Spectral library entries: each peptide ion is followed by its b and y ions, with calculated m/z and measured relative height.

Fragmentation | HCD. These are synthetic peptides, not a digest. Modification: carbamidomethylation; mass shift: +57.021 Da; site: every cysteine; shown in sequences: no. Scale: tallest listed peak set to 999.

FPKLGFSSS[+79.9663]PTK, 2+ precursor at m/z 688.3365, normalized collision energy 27
(147.113,210) = y1
(245.128,230) = b2
(345.213,430) = y3
(373.223,350) = b3
(486.307,430) = b4
(543.329,80) = b5
(566.276,869) = y10(2+)
(614.802,999) = y11(2+)
(686.276,150) = y6
(690.397,120) = b6
(777.429,60) = b7
(833.344,120) = y7
(890.366,749) = y8
(1003.450,589) = y9
(1031.460,100) = b9
(1131.545,320) = y10
(1228.597,80) = y11
(1229.560,60) = b11

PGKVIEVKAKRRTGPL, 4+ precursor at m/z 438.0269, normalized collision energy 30
(132.102,110) = y1
(155.081,80) = b2
(229.155,50) = y2
(283.176,90) = b3
(312.689,40) = b6(2+)
(342.889,30) = y9(3+)
(375.912,659) = y10(3+)
(382.245,310) = b4
(387.224,80) = y4
(418.926,30) = y11(3+)
(449.783,609) = y8(2+)
(456.621,70) = y12(3+)
(489.644,110) = y13(3+)
(495.329,170) = b5
(513.830,999) = y9(2+)
(532.342,230) = y14(3+)
(563.364,500) = y10(2+)
(624.372,350) = b6
(627.886,539) = y11(2+)
(684.428,240) = y12(2+)
(733.962,90) = y13(2+)

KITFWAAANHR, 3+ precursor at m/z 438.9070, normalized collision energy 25
(156.593,20) = y2(2+)
(175.119,90) = y1
(213.614,40) = y3(2+)
(242.186,40) = b2
(249.133,130) = y4(2+)
(284.651,330) = y5(2+)
(312.178,90) = y2
(320.170,160) = y6(2+)
(338.694,110) = b5(2+)
(343.234,30) = b3
(374.213,50) = b6(2+)
(409.732,20) = b7(2+)
(413.209,170) = y7(2+)
(426.221,360) = y3
(486.744,110) = y8(2+)
(490.302,190) = b4
(497.258,699) = y4
(537.267,440) = y9(2+)
(568.295,999) = y5
(593.809,210) = y10(2+)
(639.332,509) = y6
(676.382,200) = b5
(747.419,250) = b6
(818.456,90) = b7
(825.411,140) = y7
(889.493,10) = b8
(972.480,30) = y8

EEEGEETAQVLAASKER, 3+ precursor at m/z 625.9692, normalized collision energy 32
(175.119,120) = y1
(259.092,350) = b2
(260.148,10) = y4(2+)
(295.666,50) = y5(2+)
(304.162,70) = y2
(331.185,100) = y6(2+)
(387.727,120) = y7(2+)
(388.135,40) = b3
(432.257,80) = y3
(437.261,100) = y8(2+)
(445.157,40) = b4
(501.291,210) = y9(2+)
(519.289,300) = y4
(536.809,430) = y10(2+)
(587.333,649) = y11(2+)
(590.326,430) = y5
(651.854,719) = y12(2+)
(661.363,939) = y6
(703.242,20) = b6
(716.376,190) = y13(2+)
(744.886,719) = y14(2+)
(774.447,999) = y7
(809.408,370) = y15(2+)
(873.515,589) = y8
(873.929,30) = y16(2+)
(875.326,20) = b8
(1001.574,310) = y9
(1003.385,30) = b9
(1072.611,180) = y10
(1102.453,10) = b10
(1173.659,100) = y11
(1302.701,40) = y12

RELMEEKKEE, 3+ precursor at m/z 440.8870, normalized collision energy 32
(148.060,190) = y1
(286.151,440) = b2
(331.671,60) = y5(2+)
(399.235,999) = b3
(405.198,200) = y3
(522.779,90) = b8(2+)
(530.276,490) = b4
(533.293,210) = y4
(587.300,140) = b9(2+)
(659.318,290) = b5
(662.336,150) = y5
(788.361,170) = b6
(791.378,110) = y6
(916.456,120) = b7

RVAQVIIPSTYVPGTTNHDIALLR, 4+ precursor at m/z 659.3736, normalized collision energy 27
(175.119,30) = y1
(228.140,20) = b4(2+)
(277.674,90) = b5(2+)
(334.216,250) = b6(2+)
(390.758,90) = b7(2+)
(436.574,60) = y12(3+)
(455.272,70) = b4
(554.341,529) = b5
(585.408,40) = y5
(605.831,40) = y11(2+)
(618.995,609) = y17(3+)
(654.357,999) = y12(2+)
(656.690,40) = y18(3+)
(667.425,789) = b6
(700.435,30) = y6
(703.891,180) = y13(2+)
(780.509,749) = b7
(785.423,110) = y14(2+)
(835.947,130) = y15(2+)
(837.494,40) = y7
(879.463,110) = y16(2+)
(927.989,659) = y17(2+)
(951.537,30) = y8
(984.531,60) = y18(2+)
(1307.707,470) = y12
(1406.775,30) = y13

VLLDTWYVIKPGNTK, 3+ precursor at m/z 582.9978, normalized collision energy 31
(147.113,110) = y1
(213.160,649) = b2
(248.160,50) = y2
(322.690,10) = y6(2+)
(326.244,20) = b3
(362.203,30) = y3
(419.225,30) = y4
(428.766,30) = y8(2+)
(510.298,190) = y9(2+)
(516.278,999) = y5
(542.318,20) = b5
(603.338,250) = y10(2+)
(644.373,490) = y6
(653.861,370) = y11(2+)
(711.375,500) = y12(2+)
(757.457,599) = y7
(767.917,899) = y13(2+)
(824.459,200) = y14(2+)
(856.525,609) = y8
(891.461,50) = b7
(1019.588,639) = y9
(1205.668,120) = y10
(1306.715,20) = y11
(1421.742,20) = y12

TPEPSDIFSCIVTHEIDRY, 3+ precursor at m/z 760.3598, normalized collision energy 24
(199.108,333) = b2
(328.150,666) = b3
(770.367,333) = y12(2+)
(976.465,999) = y16(2+)
(1040.986,166) = y17(2+)

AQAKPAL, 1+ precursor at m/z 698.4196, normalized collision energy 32
(200.103,999) = b2
(271.140,999) = b3
(300.192,360) = y3
(399.235,150) = b4
(428.287,210) = y4
(496.288,100) = b5
(499.324,90) = y5
(567.325,90) = b6

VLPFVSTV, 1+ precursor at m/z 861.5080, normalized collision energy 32
(213.160,170) = b2
(219.134,100) = y2
(306.166,60) = y3
(310.213,220) = b3
(405.234,80) = y4
(457.281,310) = b4
(552.303,30) = y5
(556.349,210) = b5
(643.381,50) = b6
(649.356,999) = y6
(744.429,20) = b7
(762.440,50) = y7